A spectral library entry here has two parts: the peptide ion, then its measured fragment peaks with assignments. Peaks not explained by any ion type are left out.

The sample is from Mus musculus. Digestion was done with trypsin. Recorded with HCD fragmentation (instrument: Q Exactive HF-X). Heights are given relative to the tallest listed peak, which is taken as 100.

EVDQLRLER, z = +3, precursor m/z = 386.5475
84.045 10 immonium E-H2O
86.097 37 immonium L/I
158.092 10 y_1-NH3
175.118 23 y_1
201.123 22 a_2
211.107 14 b_2-H2O
229.118 10 b_2
244.093 9 internal DQ
287.177 10 y_4++
343.720 23 y_5++
398.741 6 y_6-H2O++
399.235 38 y_3-H2O
407.747 42 y_6++
417.244 10 y_3
456.746 8 y_7-NH3++
465.261 100 y_7++
514.791 8 y_8++
669.398 6 y_5-NH3
Confidence in the match: 99%

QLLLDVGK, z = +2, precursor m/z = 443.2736
72.081 9 immonium V
84.045 6 immonium Q-NH3
84.081 16 immonium K-NH3
86.097 100 immonium L/I
129.102 25 y_1-H2O
130.087 10 y_1-NH3
147.113 19 y_1
199.180 15 internal LL-CO
204.134 45 y_2
214.155 22 a_2
224.139 16 b_2-H2O
225.123 6 b_2-NH3
227.174 7 internal LL
242.148 8 b_2
303.203 31 y_3
342.203 12 internal LLD
418.228 25 y_4
434.263 35 prec-H2O++
531.312 18 y_5
565.330 17 b_5-H2O
644.393 12 y_6
Confidence in the match: 99%

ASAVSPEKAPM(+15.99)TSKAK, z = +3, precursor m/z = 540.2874
129.103 55 y_1-H2O
131.081 18 a_2
147.113 24 y_1
159.077 26 b_2
200.140 16 y_2-H2O
212.103 84 b_3-H2O
217.138 70 y_4++
230.113 24 b_3
301.189 14 a_4
311.171 13 b_4-H2O
314.134 13 internal SPE
329.185 19 b_4
355.198 14 internal PEK
513.268 29 b_6
602.324 77 y_11++
613.844 25 y_12-CH4SO++
645.843 100 y_12++
695.371 20 y_13++
714.417 16 y_7-CH4SO
778.410 38 y_7
849.441 29 y_8
Confidence in the match: 99%